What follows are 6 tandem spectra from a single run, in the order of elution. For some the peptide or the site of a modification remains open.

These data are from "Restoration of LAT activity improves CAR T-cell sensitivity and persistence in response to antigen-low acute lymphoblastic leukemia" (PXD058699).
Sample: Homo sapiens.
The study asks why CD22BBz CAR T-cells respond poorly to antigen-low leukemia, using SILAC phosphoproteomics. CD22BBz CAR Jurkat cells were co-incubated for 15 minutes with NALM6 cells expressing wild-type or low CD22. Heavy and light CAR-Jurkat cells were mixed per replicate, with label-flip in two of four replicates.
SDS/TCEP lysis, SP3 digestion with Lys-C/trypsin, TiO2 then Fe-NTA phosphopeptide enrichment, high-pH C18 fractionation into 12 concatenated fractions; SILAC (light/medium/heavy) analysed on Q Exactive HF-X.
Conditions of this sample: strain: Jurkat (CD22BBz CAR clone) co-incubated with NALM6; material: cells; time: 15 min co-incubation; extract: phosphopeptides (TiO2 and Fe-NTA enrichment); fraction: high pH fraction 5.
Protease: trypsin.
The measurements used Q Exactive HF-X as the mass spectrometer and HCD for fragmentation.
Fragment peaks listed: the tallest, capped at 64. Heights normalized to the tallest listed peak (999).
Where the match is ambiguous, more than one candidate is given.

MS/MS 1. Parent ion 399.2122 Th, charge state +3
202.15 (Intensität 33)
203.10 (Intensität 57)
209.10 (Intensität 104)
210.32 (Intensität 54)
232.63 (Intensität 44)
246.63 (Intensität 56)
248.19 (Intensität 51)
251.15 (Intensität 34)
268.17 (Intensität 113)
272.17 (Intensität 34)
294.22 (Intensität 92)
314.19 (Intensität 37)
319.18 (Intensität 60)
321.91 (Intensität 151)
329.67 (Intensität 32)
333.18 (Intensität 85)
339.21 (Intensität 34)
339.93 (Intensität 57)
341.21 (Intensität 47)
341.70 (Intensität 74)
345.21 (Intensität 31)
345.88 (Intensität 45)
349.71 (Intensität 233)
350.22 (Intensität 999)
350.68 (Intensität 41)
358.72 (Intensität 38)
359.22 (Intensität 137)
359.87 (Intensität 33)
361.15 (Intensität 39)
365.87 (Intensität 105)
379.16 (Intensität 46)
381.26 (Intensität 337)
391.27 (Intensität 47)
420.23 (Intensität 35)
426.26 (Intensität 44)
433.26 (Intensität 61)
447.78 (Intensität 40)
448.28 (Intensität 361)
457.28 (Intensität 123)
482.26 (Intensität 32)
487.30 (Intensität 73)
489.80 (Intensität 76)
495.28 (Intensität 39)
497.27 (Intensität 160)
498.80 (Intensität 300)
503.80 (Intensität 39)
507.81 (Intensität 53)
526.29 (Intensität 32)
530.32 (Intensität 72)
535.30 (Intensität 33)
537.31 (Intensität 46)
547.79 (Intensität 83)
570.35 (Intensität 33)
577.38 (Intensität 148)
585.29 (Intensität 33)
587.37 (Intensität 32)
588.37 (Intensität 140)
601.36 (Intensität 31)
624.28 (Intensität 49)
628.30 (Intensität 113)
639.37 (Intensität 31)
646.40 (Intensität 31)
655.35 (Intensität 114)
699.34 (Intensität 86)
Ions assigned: 203.10 [b2], 251.15 [y2-NH3], 268.17 [y2], 381.26 [y3], 448.28 [y8-H3PO4^2], 497.27 [y8^2], 498.80 [y9-H3PO4^2], 547.79 [y9^2], 577.38 [y5], 646.40 [y6-H3PO4]
Proposed sequence: TTSR[Label:13C(6)]S[Phospho]PVLSR[Label:13C(6)] (very likely); else TTS[Phospho]R[Label:13C(6)]SPVLSR[Label:13C(6)] (long shot)
Matched intensity: 27% | Measured neutral mass: 1194.615 Da

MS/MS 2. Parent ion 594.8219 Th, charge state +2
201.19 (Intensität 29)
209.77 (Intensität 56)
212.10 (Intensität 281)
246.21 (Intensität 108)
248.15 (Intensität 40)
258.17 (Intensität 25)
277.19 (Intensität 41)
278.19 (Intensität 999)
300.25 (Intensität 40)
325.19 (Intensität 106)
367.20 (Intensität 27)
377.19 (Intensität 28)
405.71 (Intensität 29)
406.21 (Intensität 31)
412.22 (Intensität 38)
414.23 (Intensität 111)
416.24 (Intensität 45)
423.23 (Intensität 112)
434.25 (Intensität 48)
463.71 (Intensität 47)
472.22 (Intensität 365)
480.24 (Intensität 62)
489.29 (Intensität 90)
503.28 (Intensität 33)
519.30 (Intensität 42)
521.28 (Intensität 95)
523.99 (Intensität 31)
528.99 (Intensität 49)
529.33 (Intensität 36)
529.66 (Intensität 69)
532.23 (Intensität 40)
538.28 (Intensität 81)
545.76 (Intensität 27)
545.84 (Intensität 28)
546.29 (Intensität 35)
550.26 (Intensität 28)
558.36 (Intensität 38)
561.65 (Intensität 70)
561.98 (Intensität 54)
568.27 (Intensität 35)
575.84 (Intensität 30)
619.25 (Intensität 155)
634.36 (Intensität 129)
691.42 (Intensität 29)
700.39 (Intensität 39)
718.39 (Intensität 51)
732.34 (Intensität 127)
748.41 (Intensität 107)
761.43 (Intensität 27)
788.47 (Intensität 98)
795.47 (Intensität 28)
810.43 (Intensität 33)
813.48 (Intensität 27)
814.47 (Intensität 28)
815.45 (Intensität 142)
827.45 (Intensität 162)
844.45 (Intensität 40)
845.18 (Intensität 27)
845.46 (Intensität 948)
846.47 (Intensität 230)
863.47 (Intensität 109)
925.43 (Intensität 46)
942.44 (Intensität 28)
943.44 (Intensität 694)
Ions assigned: 212.10 [PN internal], 246.21 [b2], 277.19 [b5-NH3^2], 278.19 [y2], 325.19 [PNL internal], 412.22 [PNLS internal], 423.23 [y8-H3PO4^2], 434.25 [y4-H3PO4], 463.71 [y8-NH3^2], 472.22 [y8^2], 489.29 [y9-H3PO4^2], 521.28 [y5-H3PO4], 538.28 [y9^2], 545.84 [precursor-H3PO4^2], 619.25 [y5], 634.36 [y6-H3PO4], 732.34 [y6], 748.41 [y7-H3PO4], 813.48 [b8-H3PO4], 845.46 [y8-H3PO4], 925.43 [y8-H2O], 943.44 [y8]
Proposed sequence: IK[Label:2H(4)]PNLSSS[Phospho]PR[Label:13C(6)] (very likely)
Matched intensity: 68% | Measured neutral mass: 1187.629 Da

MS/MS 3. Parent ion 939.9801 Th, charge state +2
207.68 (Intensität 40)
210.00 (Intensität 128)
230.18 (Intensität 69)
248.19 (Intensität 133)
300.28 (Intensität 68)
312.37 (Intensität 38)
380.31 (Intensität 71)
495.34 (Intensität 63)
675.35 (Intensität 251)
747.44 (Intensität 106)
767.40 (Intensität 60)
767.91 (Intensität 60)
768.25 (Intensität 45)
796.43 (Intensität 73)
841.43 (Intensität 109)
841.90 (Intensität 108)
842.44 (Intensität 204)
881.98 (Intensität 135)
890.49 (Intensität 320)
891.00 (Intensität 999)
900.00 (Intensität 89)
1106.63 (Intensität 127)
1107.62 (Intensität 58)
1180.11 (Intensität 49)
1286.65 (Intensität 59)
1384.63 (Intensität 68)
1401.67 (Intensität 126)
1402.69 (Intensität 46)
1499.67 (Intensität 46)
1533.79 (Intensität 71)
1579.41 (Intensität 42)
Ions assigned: 230.18 [y2-H2O], 248.19 [y2], 380.31 [y3], 495.34 [y4], 675.35 [b7-H3PO4], 747.44 [y15-H3PO4^2], 767.40 [b16-H3PO4^2], 767.91 [y14^2], 796.43 [y15^2], 891.00 [precursor-H3PO4^2], 1106.63 [y11], 1286.65 [b14-H3PO4], 1384.63 [b14], 1401.67 [b15-H3PO4], 1499.67 [b15], 1533.79 [b16-H3PO4]
Proposed sequence: TADGR[Label:13C(6)]VS[Phospho]PAGGTLDDK[Label:2H(4)]PK[Label:2H(4)] (very likely)
Matched intensity: 62% | Measured neutral mass: 1877.946 Da

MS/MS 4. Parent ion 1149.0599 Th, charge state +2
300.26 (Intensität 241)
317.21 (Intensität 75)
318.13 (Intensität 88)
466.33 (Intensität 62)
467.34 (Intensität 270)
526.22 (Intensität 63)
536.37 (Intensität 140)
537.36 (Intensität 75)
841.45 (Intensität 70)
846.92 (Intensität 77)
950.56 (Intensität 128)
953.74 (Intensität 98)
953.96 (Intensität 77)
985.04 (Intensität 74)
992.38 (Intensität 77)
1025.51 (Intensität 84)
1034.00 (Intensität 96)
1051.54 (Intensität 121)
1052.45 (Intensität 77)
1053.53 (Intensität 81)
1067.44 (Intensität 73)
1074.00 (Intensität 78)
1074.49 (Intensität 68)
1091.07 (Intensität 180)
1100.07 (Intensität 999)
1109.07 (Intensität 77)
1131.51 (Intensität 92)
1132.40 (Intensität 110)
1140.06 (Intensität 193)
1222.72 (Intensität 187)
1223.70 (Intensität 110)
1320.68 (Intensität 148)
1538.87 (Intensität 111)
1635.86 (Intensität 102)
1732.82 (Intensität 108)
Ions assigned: 317.21 [PSK[Label:2H(4)] internal], 318.13 [b3], 467.34 [y4], 536.37 [y5-H3PO4], 841.45 [y17-H3PO4^2], 846.92 [y16^2], 950.56 [y8], 985.04 [y20-H3PO4^2], 1025.51 [y20-NH3^2], 1034.00 [y20^2], 1074.00 [b21^2], 1074.49 [b11], 1100.07 [precursor-H3PO4^2], 1140.06 [precursor-H2O^2], 1222.72 [y12-H3PO4], 1320.68 [y12], 1732.82 [b18-H3PO4]
Proposed sequence: TESVTSGPMSPEGSPSK[Label:2H(4)]S[Phospho]PSK[Label:2H(4)]K[Label:2H(4)] (likely)
Measured neutral mass: 2296.105 Da

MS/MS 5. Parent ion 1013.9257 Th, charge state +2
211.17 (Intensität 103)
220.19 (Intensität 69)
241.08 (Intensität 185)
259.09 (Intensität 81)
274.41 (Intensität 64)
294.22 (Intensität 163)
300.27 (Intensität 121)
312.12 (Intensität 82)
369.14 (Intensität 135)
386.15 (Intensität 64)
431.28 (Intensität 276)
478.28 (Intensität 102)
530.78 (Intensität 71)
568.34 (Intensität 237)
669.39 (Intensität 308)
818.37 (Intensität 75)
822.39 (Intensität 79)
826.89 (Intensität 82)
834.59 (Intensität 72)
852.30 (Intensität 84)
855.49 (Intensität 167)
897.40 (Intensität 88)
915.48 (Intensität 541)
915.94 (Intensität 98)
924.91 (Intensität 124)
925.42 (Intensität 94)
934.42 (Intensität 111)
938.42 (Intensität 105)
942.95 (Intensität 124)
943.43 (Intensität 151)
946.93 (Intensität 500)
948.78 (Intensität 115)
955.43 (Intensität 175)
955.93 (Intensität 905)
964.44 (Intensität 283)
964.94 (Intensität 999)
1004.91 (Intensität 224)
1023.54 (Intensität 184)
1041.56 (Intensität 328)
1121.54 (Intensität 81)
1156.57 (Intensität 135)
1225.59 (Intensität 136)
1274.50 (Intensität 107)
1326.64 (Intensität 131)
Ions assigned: 241.08 [b2-H2O], 259.09 [b2], 294.22 [y2], 369.14 [b3-H2O], 431.28 [y3], 568.34 [y4], 669.39 [y5], 855.49 [y7], 964.94 [precursor-H3PO4^2], 1004.91 [precursor-H2O^2], 1023.54 [y9-H2O], 1041.56 [y9], 1156.57 [y10], 1326.64 [y12-H3PO4]
Proposed sequence: EEQTDTS[Phospho]DGESVTHHIR[Label:13C(6)] (very likely); else EEQTDT[Phospho]SDGESVTHHIR[Label:13C(6)] (long shot)
Matched intensity: 43% | Measured neutral mass: 2025.837 Da

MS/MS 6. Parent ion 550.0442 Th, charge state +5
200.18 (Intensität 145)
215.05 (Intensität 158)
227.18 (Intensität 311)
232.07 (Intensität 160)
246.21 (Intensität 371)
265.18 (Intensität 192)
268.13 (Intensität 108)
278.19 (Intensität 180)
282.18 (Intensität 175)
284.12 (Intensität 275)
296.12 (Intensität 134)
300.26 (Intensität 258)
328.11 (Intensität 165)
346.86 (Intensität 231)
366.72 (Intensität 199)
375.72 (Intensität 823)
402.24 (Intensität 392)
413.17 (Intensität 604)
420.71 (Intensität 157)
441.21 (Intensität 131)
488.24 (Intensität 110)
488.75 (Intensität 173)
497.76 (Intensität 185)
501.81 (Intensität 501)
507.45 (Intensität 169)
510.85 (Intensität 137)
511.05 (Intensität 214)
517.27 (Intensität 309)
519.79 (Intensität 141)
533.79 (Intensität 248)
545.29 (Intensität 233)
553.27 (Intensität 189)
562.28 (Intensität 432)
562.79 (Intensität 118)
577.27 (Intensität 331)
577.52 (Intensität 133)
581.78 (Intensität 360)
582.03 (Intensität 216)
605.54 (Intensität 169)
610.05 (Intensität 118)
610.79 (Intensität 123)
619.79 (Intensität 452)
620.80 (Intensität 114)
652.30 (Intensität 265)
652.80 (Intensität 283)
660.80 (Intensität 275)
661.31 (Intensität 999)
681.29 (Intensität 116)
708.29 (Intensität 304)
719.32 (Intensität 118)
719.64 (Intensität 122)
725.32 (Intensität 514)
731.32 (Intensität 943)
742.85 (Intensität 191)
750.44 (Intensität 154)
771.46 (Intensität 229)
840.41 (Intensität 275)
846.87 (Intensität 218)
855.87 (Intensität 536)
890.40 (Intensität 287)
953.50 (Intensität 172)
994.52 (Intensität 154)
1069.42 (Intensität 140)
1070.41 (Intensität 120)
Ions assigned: 227.18 [b2], 265.18 [y2], 284.12 [PGE internal], 366.72 [y6-H2O^2], 375.72 [y6^2], 402.24 [y3], 413.17 [PGEE internal], 488.75 [y8-H2O^2], 497.76 [y8^2], 517.27 [y4], 533.79 [b10-H3PO4^2], 553.27 [y9-H2O^2], 562.28 [y9^2], 610.79 [y10-H2O^2], 619.79 [y10^2], 661.31 [y11-H3PO4^2], 742.85 [y12-H3PO4^2], 750.44 [y6], 771.46 [b7], 994.52 [y8]
Proposed sequence: LLK[Label:2H(4)]PGEEPS[Phospho]EYT[Phospho]DEEDTK[Label:2H(4)]DHNK[Label:2H(4)] (very likely); else LLK[Label:2H(4)]PGEEPS[Phospho]EYTDEEDT[Phospho]K[Label:2H(4)]DHNK[Label:2H(4)] (long shot); else LLK[Label:2H(4)]PGEEPS[Phospho]EY[Phospho]TDEEDTK[Label:2H(4)]DHNK[Label:2H(4)] (long shot)
Matched intensity: 40% | Measured neutral mass: 2745.185 Da